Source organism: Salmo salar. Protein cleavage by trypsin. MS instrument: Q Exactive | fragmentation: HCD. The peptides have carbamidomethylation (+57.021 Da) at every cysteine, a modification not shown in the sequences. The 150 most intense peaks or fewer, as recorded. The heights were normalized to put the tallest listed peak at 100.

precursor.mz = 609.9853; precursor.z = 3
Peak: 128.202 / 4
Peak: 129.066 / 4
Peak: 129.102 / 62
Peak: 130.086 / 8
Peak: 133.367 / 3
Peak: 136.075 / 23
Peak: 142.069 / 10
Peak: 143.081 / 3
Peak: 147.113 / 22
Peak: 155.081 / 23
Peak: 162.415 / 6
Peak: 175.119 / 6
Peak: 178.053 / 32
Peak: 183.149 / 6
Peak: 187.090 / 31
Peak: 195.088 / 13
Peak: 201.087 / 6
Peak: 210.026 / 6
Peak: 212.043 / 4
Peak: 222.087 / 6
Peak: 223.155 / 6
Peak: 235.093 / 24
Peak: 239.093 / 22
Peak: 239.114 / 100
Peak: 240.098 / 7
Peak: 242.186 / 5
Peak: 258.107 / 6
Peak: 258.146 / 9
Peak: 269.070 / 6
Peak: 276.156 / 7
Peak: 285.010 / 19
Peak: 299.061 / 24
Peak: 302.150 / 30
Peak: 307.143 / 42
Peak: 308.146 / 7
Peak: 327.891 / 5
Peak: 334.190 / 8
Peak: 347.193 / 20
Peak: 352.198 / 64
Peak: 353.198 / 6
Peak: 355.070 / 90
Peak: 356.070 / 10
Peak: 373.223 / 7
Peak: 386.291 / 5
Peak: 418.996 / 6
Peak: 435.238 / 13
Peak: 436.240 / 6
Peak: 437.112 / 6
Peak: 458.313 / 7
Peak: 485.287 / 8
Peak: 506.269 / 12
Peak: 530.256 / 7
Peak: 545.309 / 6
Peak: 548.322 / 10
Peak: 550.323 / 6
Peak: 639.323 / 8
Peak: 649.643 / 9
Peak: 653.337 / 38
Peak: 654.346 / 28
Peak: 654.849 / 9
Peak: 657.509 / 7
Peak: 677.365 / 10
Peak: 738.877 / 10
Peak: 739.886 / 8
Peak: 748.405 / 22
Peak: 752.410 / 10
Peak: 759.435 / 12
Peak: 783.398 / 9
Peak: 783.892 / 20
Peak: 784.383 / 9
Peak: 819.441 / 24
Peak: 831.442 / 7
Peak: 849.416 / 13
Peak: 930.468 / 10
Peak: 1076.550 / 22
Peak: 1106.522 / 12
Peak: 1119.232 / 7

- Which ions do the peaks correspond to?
  129.10 (y1-H2O), 130.09 (y1-NH3), 147.11 (y1), 239.11 (b2), 302.15 (internal-PGF), 307.14 (y2), 308.15 (y2 M+1), 334.19 (b3-H2O), 352.20 (b3), 353.20 (b3 M+1), 435.24 (y3), 436.24 (y3 M+1), 506.27 (b5), 530.26 (y9-NH3^2), 548.32 (y4), 653.34 (b6), 654.35 (b6 M+1), 677.37 (y5), 738.88 (y13^2), 748.41 (y6), 752.41 (b7), 819.44 (y7), 930.47 (y8-NH3), 1076.55 (y9)

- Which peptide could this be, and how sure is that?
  {"THLPGFVEQAAELKCK": "near certain"}

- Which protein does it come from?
  Peroxiredoxin-5 (LOC106563481, A0A1S3L0Y0), residues 77 to 92.

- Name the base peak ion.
  The signal at m/z 239.114 is annotated b2: the first 2 residues (TH), charge 1+.

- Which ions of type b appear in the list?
  b2, b3, b5, b6 and b7.